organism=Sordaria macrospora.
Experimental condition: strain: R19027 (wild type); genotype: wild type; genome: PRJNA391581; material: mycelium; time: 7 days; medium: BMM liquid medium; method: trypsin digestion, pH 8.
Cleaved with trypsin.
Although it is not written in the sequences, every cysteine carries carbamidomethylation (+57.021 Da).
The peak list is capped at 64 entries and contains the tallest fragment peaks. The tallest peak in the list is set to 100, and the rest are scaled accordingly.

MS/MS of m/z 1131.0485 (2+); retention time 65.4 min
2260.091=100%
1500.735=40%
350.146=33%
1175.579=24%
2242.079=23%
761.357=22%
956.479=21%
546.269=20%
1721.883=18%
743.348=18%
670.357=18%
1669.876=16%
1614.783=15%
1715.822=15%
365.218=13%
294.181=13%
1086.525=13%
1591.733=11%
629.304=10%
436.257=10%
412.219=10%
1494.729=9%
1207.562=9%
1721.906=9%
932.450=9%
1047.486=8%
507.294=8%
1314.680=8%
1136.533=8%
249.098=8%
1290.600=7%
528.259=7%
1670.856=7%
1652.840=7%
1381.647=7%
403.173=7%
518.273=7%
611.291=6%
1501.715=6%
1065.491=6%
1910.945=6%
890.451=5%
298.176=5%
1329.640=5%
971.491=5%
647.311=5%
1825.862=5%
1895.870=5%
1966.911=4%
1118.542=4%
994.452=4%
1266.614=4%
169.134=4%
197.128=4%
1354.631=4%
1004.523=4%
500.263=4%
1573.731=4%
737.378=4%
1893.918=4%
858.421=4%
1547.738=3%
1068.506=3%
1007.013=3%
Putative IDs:
  (pyro)-QHTPVTNPLDKDFDYAAAFK (high, 99%)
Modifications: cyclisation to pyroglutamate on the N-terminus
Elemental formula: C104H149N25O32
Calculated mass: 2260.0800 Da
Mass error: +1.1 ppm
Explained intensity: 58%
Bonds covered: 15 of 19
Taxon: Sordaria macrospora
Neutral mass: 2260.082 Da
Residues whose order the peaks leave open: Q1-H2, P4-V5, F13-D14, F19-K20
Annotated peaks:
y13 1500.735
b3 350.146
y10 1175.579
b7 761.357
y17++ 956.479
b5 546.269
b7-H2O 743.348
y6 670.357
y14 1614.783
y15 1715.822
y3 365.218
y2 294.181
b10 1086.525
b14 1591.733
b6-H2O 629.304
y4 436.257
internal PVTN 412.219
y8 932.450
y9 1047.486
y5 507.294
b2 249.098
y11 1290.600
b5-H2O 528.259
a5 518.273
internal TPV 298.176
b12 1329.640
b9 971.491
b6 647.311
b16 1825.862
internal PV-CO 169.134
internal PV 197.128
b14-H2O 1573.731
y17-H2O 1893.918
b8 858.421
b10-H2O 1068.506
y18++ 1007.013